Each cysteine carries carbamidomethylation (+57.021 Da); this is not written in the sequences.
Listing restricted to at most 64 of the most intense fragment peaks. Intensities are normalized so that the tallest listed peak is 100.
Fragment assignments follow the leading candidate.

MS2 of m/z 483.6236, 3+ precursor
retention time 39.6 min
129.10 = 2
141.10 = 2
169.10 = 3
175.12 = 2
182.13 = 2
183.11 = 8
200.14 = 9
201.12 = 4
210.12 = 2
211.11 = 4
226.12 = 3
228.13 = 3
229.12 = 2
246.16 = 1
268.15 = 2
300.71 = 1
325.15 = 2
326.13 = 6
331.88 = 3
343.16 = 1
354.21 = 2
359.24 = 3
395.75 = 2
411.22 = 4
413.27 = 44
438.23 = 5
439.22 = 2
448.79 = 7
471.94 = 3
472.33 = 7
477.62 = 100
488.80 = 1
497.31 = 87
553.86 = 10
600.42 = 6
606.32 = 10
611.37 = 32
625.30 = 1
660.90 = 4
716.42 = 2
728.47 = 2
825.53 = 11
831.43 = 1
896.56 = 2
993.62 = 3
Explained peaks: y1 (175.12), y2 (246.16), y3 (359.24), y5 (600.42), y5²⁺ (300.71), y6 (728.47), y7 (825.53), y7²⁺ (413.27), y8 (896.56), y8²⁺ (448.79), y9 (993.62), y9²⁺ (497.31), y10²⁺ (553.86), y11²⁺ (611.37), y12²⁺ (660.90), b2 (228.13), b3 (343.16), y9-NH3²⁺ (488.80), b2-H2O (210.12), b2-NH3 (211.11), b3-H2O (325.15), b3-NH3 (326.13), b4-H2O (438.23), b4-NH3 (439.22), b6-H2O (606.32), b8-H2O (831.43), a2 (200.14), p-H2O³⁺ (477.62), internal PA-CO (141.10), internal PA (169.10), internal DL-CO (201.12), internal PQ (226.12), internal DL (229.12), internal PQK (354.21)
Proposed peptides:
#1 QVDLPAPQKLLAR	99%
Modified residues: none
Theoretical neutral mass: 1447.8511 Da
Bond coverage: 11 of 12
Measured neutral mass: 1447.849 Da
Residues the ladder does not order: K9-L10

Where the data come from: The sample: run type: standard. Fragmentation by HCD. These are synthetic peptides, not a digest.